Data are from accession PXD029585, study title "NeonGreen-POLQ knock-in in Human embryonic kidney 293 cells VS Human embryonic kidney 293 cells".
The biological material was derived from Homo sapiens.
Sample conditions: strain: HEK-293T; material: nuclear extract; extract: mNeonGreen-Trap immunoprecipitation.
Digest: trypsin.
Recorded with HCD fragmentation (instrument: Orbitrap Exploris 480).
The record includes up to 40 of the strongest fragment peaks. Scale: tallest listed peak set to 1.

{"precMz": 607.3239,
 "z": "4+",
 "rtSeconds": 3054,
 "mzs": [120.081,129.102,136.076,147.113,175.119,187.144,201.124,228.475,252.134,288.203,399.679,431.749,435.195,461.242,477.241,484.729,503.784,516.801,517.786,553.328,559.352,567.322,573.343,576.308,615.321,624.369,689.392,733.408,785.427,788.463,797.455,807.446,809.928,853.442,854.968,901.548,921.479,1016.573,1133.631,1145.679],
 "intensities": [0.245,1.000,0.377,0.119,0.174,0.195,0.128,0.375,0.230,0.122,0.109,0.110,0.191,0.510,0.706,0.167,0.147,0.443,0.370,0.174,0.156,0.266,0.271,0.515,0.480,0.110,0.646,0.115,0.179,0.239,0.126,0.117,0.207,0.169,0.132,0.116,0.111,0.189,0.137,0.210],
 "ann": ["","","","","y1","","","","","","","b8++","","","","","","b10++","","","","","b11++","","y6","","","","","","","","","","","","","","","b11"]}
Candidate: RLSGPLHTLGIPPGPNCTPAQGSR - 60%